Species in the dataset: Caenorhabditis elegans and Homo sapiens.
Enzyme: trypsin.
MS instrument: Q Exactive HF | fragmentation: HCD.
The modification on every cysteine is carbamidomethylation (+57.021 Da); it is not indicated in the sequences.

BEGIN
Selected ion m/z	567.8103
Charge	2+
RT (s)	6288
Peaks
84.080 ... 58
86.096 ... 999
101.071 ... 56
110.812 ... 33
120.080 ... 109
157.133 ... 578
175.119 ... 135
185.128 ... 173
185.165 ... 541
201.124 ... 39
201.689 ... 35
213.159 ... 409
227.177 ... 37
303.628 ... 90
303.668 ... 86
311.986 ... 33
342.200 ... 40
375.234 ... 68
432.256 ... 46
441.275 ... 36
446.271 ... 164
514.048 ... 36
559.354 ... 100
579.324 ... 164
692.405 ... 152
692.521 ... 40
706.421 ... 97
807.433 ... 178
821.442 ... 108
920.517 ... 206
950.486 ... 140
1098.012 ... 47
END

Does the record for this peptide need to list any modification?
No, there is none to report.

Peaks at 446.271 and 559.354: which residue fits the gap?
The distance between the peaks is 113.083, which fits the residue mass of leucine or isoleucine (L/I), 113.084.

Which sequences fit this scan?
* ALEDFLASLR	99%

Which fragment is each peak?
86.096 imm L/I, 157.133 a2+, 185.128 b2+, 446.271 y4+, 950.486 y8+, 175.119 y1+, 120.080 imm F, 821.442 y7+, 559.354 y5+, 706.421 y6+, 375.234 y3+, 201.124 int(SL)
Likely also present: VLLDIFTGVR [z=2] - 213.159 b2+, 432.256 y4+, 579.324 y5+, 692.405 y6+, 807.433 y7+, 920.517 y8+